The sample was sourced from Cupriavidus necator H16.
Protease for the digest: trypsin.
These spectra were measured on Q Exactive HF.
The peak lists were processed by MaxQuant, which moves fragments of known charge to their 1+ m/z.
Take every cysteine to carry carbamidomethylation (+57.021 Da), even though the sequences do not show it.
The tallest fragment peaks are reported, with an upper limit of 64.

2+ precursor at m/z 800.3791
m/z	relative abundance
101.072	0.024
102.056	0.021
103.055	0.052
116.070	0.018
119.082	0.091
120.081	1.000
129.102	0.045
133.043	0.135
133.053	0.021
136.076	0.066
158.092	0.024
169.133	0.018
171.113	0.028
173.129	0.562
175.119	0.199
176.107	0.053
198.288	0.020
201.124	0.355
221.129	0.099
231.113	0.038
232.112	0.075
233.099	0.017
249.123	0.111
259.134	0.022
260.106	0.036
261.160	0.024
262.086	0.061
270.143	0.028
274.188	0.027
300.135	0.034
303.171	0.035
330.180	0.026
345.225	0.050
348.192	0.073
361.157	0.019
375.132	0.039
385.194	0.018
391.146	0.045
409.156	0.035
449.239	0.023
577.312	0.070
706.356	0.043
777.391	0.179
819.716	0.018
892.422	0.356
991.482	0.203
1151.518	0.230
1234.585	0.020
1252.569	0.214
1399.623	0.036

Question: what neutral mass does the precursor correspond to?
Multiplying (m/z − 1.00728) by 2 gives a neutral mass of 1598.744 Da.

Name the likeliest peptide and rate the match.
SLFTCVDAETMAVR, 0.99

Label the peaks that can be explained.
175.12 -> y1, 274.19 -> y2, 345.23 -> y3, 577.31 -> y5, 706.36 -> y6, 777.39 -> y7, 892.42 -> y8, 991.48 -> y9, 1151.52 -> y10, 1252.57 -> y11, 1399.62 -> y12, 201.12 -> b2, 348.19 -> b3, 449.24 -> b4, 158.09 -> y1-NH3, 330.18 -> b3-H2O, 173.13 -> a2, 171.11 -> internal AV, 221.13 -> internal FT-CO, 231.11 -> internal FT-H2O, 232.11 -> internal CV-CO, 249.12 -> internal FT, 260.11 -> internal CV, 261.16 -> internal LF, 262.09 -> internal TC, 361.16 -> internal TCV, 375.13 -> internal CVD, 391.15 -> internal FTC-H2O, 409.16 -> internal FTC, 102.06 -> imm E, 120.08 -> imm F, 133.04 -> imm C(cam)

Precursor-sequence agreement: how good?
Calculation gives m/z 800.3789, hence an error of +0.2 ppm.

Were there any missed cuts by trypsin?
Missed sites: 0.